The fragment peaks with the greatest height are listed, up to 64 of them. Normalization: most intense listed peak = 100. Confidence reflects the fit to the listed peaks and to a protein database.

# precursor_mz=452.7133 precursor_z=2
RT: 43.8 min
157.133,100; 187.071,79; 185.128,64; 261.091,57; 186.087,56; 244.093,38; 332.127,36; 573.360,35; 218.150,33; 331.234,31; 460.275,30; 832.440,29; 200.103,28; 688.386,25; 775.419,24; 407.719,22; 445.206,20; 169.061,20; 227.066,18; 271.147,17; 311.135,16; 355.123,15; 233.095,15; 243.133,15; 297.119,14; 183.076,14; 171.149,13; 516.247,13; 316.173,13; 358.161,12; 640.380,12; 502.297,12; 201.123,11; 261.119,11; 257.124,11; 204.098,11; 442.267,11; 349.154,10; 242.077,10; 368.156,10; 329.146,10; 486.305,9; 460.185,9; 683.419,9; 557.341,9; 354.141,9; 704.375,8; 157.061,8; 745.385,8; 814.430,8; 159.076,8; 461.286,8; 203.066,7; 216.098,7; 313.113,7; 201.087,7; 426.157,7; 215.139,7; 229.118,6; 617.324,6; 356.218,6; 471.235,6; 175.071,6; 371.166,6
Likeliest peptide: ALMEAQGQG (99%)
Modifications: none
Formula: C36H61N11O14S
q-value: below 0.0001
From protein: DNA-directed RNA polymerase subunit omega (rpoZ, Q5LNK0)
Organism: Ruegeria pomeroyi
Order not shown by the fragments: A1-L2, M3-A5, Q8-G9
Ion assignments:
157.133,100 a2; 187.071,79 y2-NH3; 185.128,64 b2; 261.091,57 ?; 186.087,56 y2-H2O; 244.093,38 y3-NH3; 332.127,36 MEA internal; 573.360,35 ?; 218.150,33 ?; 331.234,31 ?; 460.275,30 ?; 832.440,29 ?; 200.103,28 ?; 688.386,25 ?; 775.419,24 ?; 407.719,22 ?; 445.206,20 ?; 169.061,20 ?; 227.066,18 ?; 271.147,17 ?; 311.135,16 EAQ-H2O internal; 355.123,15 ?; 233.095,15 ?; 243.133,15 ?; 297.119,14 ?; 183.076,14 ?; 171.149,13 ?; 516.247,13 b5; 316.173,13 ?; 358.161,12 ?; 640.380,12 ?; 502.297,12 ?; 201.123,11 ?; 261.119,11 y3; 257.124,11 AQG internal; 204.098,11 y2; 442.267,11 ?; 349.154,10 ?; 242.077,10 ?; 368.156,10 ?; 329.146,10 EAQ internal; 486.305,9 ?; 460.185,9 MEAQ internal; 683.419,9 ?; 557.341,9 ?; 354.141,9 ?; 704.375,8 ?; 157.061,8 ?; 745.385,8 ?; 814.430,8 ?; 159.076,8 ?; 461.286,8 ?; 203.066,7 ?; 216.098,7 ?; 313.113,7 ?; 201.087,7 ?; 426.157,7 ?; 215.139,7 ?; 229.118,6 ?; 617.324,6 ?; 356.218,6 ?; 471.235,6 ?; 175.071,6 ?; 371.166,6 y4-H2O
Probable co-eluting peptide: AGSDIELAK, charge 2, m/z 452.24; its peaks: b3 at 216.098, y2 at 218.150, y3 at 331.234, y4 at 460.275, y5 at 573.360, y6 at 688.386, y7 at 775.419, y8 at 832.440

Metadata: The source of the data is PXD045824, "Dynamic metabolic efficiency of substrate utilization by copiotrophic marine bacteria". The study covers Alteromonas macleodii and Ruegeria pomeroyi DSS-3. Experimental condition: strain: DSS-3; material: cells; medium: glucose + acetate. Digestion: trypsin. Analysis was carried out on Orbitrap Fusion.